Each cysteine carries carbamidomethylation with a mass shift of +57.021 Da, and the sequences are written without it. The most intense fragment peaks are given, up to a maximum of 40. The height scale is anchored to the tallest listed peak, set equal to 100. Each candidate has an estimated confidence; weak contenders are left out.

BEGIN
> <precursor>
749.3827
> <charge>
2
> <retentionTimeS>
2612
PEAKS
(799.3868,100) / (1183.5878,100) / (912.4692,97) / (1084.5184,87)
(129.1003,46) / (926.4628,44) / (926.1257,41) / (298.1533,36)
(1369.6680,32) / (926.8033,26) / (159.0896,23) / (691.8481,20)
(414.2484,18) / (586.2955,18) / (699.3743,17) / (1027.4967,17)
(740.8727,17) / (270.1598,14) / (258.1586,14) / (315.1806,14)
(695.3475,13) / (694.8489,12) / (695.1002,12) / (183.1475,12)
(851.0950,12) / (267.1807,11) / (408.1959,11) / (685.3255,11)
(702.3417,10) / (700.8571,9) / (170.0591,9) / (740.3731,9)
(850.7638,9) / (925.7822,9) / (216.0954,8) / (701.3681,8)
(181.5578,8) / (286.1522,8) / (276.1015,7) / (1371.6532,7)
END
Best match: KWVGDLPNGRVCP, 99%
Mods: only the fixed ones
Precursor error: -3.3 ppm
Intensity explained: 66%
Bonds covered: 9 of 12
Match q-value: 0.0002
From protein: Mucin-like protein 1 (MUCL1, Q96DR8)
Protein's organism: Homo sapiens
Observed mass: 1496.751 Da
Stretches of unproven order: N8-V11
Labelled peaks:
159.0896: W immonium
258.1586: WV-CO internal
276.1015: y2
286.1522: WV internal
298.1533: b2-NH3
315.1806: b2
414.2484: b3
586.2955: b5
691.8481: b12²⁺
699.3743: b6
702.3417: y6
740.3731: parent-H2O²⁺
740.8727: parent-NH3²⁺
799.3868: y7
912.4692: y8
1027.4967: y9
1084.5184: y10
1183.5878: y11
1369.6680: y12

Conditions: The biological source of the sample is Homo sapiens. The peptides under study were measured in the absence of a protease digestion step. The peptide ions were fragmented by HCD; the mass spectrometer was Orbitrap Eclipse.